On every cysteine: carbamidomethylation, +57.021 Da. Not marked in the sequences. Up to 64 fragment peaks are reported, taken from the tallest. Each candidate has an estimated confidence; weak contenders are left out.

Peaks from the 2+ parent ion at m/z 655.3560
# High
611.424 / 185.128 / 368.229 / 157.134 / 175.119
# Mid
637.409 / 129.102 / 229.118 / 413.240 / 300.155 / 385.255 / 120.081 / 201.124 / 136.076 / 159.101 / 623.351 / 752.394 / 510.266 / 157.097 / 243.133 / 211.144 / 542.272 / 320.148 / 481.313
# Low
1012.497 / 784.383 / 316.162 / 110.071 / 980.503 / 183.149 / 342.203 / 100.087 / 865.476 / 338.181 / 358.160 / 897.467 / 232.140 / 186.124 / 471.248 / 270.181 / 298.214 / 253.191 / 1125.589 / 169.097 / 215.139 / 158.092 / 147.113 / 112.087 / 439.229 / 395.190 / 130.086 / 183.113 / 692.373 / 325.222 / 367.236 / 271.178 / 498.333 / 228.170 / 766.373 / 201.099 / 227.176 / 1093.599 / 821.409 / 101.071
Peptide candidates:
#1 LAIS[Formyl]LFLTM[Oxidation]EK	highly likely
Formula: C60H100N12O18S
Calculated mass: 1308.6999 Da
Explained intensity: 30%
Cleavages seen: 5 of 10
Order not shown by the fragments: L1-A2, F6-E10
Explained peaks: 185.128: b2, 157.134: a2, 129.102: y1-H2O, 413.240: b4, 300.155: internal AIS[Formyl], 120.081: imm. F, 1012.497: y8, 784.383: y6, 342.203: internal IS[Formyl]L, 897.467: y7, 298.214: b3, 1125.589: y9, 147.113: y1, 130.086: y1-NH3, 766.373: y6-H2O

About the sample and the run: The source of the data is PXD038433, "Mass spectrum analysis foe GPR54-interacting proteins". Organism of origin: Mus musculus. Experimental condition: strain: RAW264.7; material: macrophage cell line whole-cell lysate; time: 20 minutes; extract: anti-Gpr54 immunoprecipitation, on-bead tryptic digest. The enzyme used for digestion was trypsin. Instrument: Q Exactive, HCD.